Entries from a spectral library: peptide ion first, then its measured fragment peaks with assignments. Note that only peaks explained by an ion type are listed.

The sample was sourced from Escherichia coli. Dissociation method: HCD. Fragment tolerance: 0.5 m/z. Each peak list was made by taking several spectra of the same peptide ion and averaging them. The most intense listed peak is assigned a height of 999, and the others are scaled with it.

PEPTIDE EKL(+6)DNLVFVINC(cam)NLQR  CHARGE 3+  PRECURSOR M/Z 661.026
303.22 102 y2
416.34 97 y3
459.39 83 y7^2
474.43 83 b8-H2O^2 or b4-H2O
530.38 155 y4
690.38 396 y5
691.37 152 y5 13C
701.44 130 b6-H2O
719.46 243 b6
720.42 108 b6 13C
783.49 94 b13^2
787.42 141 y6-NH3
800.54 89 b7-H2O
801.48 106 b7-NH3
804.39 999 y6
805.40 482 y6 13C
818.53 308 b7
819.51 121 b7 13C
900.54 145 y7-NH3
917.51 632 y7
918.52 343 y7 13C
947.57 122 b8-H2O
965.54 340 b8
966.51 182 b8 13C
1016.50 267 y8
1017.50 138 y8 13C
1064.63 192 b9
1065.64 147 b9 13C
1163.57 332 y9
1164.61 227 y9 13C
Chance of being right: 99%